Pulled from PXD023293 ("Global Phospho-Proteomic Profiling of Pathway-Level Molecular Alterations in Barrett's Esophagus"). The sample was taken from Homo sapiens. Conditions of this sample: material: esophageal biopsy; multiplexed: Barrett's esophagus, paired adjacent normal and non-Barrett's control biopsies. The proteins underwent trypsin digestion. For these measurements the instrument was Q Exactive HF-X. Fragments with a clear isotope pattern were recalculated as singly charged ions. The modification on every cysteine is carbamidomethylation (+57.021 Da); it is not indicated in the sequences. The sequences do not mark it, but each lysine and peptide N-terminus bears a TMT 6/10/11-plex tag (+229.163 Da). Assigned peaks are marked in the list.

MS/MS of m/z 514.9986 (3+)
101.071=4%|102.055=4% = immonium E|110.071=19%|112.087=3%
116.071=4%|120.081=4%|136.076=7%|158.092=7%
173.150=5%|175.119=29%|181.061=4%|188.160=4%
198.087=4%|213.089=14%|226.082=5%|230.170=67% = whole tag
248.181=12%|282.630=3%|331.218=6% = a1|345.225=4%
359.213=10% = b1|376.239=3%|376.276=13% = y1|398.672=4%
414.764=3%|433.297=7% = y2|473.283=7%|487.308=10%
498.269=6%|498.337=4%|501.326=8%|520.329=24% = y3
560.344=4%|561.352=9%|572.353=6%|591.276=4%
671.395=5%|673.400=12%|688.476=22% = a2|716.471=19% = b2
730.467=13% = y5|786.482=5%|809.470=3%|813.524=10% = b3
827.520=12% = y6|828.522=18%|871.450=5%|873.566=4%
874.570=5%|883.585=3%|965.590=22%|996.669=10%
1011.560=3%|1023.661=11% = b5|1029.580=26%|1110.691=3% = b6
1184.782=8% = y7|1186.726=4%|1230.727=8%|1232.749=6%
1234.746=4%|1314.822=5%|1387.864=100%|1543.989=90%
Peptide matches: {"EKPPISGK": "almost certain"}
Calculated mass: 1541.9750 Da | Precursor mass error: -0.6 ppm | Share of listed intensity explained: 30% | Bond coverage: 6 of 7 | Source protein: Target of rapamycin complex 2 subunit MAPKAP1 (MAPKAP1, Q9BPZ7) | Location: 131-138 | Residues whose order the peaks leave open: P4-I5